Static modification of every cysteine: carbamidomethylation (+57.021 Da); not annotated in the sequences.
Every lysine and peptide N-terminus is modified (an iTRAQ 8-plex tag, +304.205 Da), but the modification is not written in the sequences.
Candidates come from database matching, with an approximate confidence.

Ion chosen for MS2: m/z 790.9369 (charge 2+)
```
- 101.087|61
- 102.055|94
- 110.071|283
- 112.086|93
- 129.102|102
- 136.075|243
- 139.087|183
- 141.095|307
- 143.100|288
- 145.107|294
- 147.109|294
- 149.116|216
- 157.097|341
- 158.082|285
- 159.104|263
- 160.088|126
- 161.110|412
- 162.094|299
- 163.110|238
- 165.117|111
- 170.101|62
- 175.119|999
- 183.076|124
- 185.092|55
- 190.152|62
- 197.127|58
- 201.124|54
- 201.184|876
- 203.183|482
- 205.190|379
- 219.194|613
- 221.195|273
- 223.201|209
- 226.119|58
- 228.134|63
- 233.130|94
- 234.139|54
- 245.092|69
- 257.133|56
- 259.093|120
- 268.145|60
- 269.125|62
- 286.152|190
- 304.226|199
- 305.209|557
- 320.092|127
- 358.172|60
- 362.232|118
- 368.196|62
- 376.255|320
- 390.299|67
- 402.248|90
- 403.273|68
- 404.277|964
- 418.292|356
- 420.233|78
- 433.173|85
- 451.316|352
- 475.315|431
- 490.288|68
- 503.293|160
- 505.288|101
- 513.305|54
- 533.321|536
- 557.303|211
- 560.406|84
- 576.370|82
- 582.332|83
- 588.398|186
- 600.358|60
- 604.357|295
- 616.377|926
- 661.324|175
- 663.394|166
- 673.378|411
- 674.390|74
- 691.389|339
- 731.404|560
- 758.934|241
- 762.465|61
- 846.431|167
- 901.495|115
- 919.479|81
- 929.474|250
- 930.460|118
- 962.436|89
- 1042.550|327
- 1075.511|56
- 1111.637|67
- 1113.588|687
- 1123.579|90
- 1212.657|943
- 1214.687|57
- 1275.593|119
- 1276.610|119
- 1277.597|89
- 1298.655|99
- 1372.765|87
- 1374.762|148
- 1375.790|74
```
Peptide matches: {"VALM[Oxidation]DDLTVQR": 0.99}
Modified residues: oxidation on M4
Formula: C60[13C]7H117N18[15N]O22S
Explained intensity: 29%
Bond coverage: 9 of 10
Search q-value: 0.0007
Order not shown by the fragments: V9-Q10
Fragment assignments: 175.119 -> y1 | 402.248 -> y3 | 503.293 -> y4 | 616.377 -> y5 | 731.404 -> y6 | 846.431 -> y7 | 404.277 -> b1 | 475.315 -> b2 | 588.398 -> b3 | 286.152 -> y2-NH3 | 929.474 -> y8-CH4SO | 1042.550 -> y9-CH4SO | 1113.588 -> y10-CH4SO | 901.495 -> b6-CH4SO | 1214.687 -> b9-CH4SO | 560.406 -> a3 | 758.934 -> p-CH4SO 2+ | 112.086 -> immonium R-NH3

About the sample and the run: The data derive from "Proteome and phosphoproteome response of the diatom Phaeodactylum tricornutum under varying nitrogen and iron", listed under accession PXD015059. The sample derives from Phaeodactylum tricornutum. Cleaved with trypsin. The measurements were made on LTQ Orbitrap Velos.